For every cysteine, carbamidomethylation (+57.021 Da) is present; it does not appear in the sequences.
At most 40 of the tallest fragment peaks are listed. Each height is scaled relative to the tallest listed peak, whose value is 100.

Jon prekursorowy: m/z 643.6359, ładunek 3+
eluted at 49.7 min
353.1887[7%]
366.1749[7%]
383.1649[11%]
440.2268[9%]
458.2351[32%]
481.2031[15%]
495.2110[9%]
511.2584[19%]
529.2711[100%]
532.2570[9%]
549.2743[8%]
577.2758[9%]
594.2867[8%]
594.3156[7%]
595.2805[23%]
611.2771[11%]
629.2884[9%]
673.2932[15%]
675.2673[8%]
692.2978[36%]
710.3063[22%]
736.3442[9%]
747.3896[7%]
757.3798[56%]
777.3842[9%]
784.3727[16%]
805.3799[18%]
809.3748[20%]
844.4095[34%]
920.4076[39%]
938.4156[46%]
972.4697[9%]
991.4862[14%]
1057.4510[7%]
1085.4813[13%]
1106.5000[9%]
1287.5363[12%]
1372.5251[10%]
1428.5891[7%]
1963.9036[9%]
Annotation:
458.2351  y4
529.2711  y5
757.3798  y7
844.4095  y8
991.4862  y9
1106.5000  y10
595.2805  b5
710.3063  b6
938.4156  b8
1085.4813  b9
1287.5363  b11
736.3442  b13^2
353.1887  y3-H2O
440.2268  y4-H2O
511.2584  y5-H2O
784.3727  y14-NH3^2
577.2758  b5-H2O
692.2978  b6-H2O
805.3799  b7-H2O
920.4076  b8-H2O
366.1749  internal LHD
383.1649  internal ASSH
481.2031  internal HDID
Proposed peptide: ETNLHDIDFSDIASSHK, 99%
Modifications: none
Elemental formula: C82H125N23O31
Calculated monoisotopic mass: 1927.8912 Da
Precursor error: -2.8 ppm
Intensity explained: 77%
Precursor neutral mass: 1927.886 Da

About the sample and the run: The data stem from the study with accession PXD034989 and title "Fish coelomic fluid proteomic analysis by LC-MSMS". Enzymatic digestion was performed using trypsin. The instrument was timsTOF Pro.